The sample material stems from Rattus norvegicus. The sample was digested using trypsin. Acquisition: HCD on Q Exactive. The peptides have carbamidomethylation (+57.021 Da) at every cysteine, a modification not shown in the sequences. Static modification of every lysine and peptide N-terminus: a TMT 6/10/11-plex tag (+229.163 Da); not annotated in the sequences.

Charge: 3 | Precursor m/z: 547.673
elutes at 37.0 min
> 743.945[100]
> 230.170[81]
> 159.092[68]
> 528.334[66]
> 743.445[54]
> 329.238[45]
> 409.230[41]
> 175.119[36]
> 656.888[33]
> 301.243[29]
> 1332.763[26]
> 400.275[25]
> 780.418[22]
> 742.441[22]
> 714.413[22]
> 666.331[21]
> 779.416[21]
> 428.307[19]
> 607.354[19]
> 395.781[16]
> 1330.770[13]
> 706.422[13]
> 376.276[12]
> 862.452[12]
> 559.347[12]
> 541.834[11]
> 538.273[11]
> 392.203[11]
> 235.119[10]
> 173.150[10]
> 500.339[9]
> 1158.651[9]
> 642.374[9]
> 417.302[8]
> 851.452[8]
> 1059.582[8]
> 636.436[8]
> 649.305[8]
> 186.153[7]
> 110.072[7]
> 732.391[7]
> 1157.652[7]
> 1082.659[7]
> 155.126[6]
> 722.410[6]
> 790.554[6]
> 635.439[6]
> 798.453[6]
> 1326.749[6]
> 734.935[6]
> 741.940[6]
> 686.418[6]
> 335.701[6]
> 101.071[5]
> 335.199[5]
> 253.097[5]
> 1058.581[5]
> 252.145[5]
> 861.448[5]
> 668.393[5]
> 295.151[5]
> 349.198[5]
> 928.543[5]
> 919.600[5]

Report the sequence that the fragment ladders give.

The neutral mass is 1639.997 Da for the 3+ precursor at m/z 547.673.

y ladder as read from the C-terminus, with water plus a proton (19.018) as the base:
y1 376.276: +357.258 = K(+229.16)
y3 790.554: +414.278 = a gap consistent with G + K(+229.16)
y4 919.600: +129.046 = E
y5 1082.659: +163.059 = Y
From the last y ion to the whole peptide (MH+): 558.35 = a gap of unknown composition

b fragments, read from the N-terminus, starting with one proton (1.007):
b1 329.238: +328.231 = V with the terminal +229.16
b2 428.307: +99.069 = V
b3 559.347: +131.040 = M
b4 722.410: +163.063 = Y
b5 851.452: +129.042 = E
Last b ion to MH+ minus water: 771.54 = a gap of unknown composition

Result: VVMYE(414.278 Da)K, incomplete where a mass is shown.

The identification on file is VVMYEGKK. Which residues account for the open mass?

Gap 414.278 -> GK(+229.16) (414.279)
Its calculated mass is 1639.994 Da, and the precursor gives 1639.997.

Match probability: 0.99
Assigned peaks: cleaved tag = 230.170 | a1 = 301.243 | b1 = 329.238 | y1 = 376.276 | y3²⁺ = 395.781 | b2 = 428.307 | y5²⁺ = 541.834 | b3 = 559.347 | y6²⁺ = 607.354 | y7²⁺ = 656.888 | b4 = 722.410 | y3 = 790.554 | b5 = 851.452 | y4 = 919.600 | y5 = 1082.659